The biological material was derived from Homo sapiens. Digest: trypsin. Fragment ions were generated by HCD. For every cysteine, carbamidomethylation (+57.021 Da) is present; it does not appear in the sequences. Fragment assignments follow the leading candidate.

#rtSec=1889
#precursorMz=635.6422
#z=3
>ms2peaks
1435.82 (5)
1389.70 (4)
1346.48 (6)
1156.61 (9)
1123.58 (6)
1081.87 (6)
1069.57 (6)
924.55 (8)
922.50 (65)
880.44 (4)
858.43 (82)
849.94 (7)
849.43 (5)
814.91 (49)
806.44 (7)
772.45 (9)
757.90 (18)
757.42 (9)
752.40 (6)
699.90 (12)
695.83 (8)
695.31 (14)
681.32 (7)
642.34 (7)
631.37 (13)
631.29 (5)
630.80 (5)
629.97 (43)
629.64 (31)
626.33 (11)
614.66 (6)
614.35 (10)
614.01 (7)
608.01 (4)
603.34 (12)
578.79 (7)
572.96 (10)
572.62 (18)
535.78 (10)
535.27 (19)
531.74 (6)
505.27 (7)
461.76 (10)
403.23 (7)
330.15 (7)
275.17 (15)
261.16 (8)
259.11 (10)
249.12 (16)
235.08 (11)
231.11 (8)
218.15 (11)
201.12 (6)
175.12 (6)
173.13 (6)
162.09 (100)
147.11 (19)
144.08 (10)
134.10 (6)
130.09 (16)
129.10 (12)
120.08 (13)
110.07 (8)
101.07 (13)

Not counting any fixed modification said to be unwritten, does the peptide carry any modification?
Yes; acetylation on the N-terminus.

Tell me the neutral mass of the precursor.
1903.905 Da, from (m/z − 1.00728) × 3.

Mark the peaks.
147.11 y1
218.15 y2
275.17 y3
403.23 y4
814.91 y15^2
858.43 y16^2
572.62 y16^3
531.74 b8^2
631.29 b11^2
695.31 b12^2
129.10 y1-H2O
130.09 y1-NH3
201.12 y2-NH3
849.43 y16-H2O^2
259.11 b2-H2O
162.09 a1
249.12 a2
629.64 precursor-H2O^3
629.97 precursor-NH3^3
101.07 imm. Q
110.07 imm. H
120.08 imm. F

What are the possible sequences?
(ac)-FSDDHYRVAGAQIQGAK
Confidence in the match: high, 90%
Alternative assignments: none